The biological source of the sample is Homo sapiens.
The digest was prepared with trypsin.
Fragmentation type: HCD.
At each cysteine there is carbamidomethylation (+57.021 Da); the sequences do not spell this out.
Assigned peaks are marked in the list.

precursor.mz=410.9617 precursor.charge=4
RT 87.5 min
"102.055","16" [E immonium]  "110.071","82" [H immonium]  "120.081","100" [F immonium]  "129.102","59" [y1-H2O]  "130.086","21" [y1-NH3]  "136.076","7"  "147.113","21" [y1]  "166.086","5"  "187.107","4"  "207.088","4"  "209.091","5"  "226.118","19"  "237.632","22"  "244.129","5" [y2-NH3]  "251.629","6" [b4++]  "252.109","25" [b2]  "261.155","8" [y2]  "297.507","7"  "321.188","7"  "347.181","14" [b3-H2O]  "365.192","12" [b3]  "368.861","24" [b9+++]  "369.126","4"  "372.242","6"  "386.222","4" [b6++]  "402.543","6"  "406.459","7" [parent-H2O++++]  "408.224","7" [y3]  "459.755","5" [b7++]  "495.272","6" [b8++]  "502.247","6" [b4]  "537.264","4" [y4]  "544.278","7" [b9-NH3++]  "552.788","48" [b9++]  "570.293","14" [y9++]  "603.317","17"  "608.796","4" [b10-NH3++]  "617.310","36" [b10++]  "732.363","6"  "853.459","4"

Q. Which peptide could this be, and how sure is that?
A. HNLHLRFADEFNK (prob. 0.99)